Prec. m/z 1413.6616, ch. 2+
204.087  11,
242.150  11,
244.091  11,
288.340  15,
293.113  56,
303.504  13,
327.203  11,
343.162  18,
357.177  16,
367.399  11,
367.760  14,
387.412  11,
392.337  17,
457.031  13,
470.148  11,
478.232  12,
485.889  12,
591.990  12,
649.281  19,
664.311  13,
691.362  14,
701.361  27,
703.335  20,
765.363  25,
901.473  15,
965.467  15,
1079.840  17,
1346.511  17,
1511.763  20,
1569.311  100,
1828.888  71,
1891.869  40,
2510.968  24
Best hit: YELQDVWPDSVDDSVITVTWSM(+15.99)PK (prob. 90%)
Mods: oxidation on M22; Molecular formula: C127H188N28O43S; Precursor mass error: -0.7 ppm; Bonds covered: 6 of 23; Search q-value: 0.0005; Residues whose order the peaks leave open: Y1-E2, L3-D5, V6-I16, T17-V18, S21-K24
Matched peaks:
293.113  b2
327.203  y3-CH4SO
478.232  y4
649.281  b5
664.311  y5
701.361  y6-CH4SO
765.363  y6
901.473  y8-CH4SO
965.467  y8
1828.888  y17-CH4SO

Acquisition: Sample from Schistosoma mansoni. Sample details: material: esophageal fragment; time: adult, 45 days after mouse infection. The sample was digested using trypsin.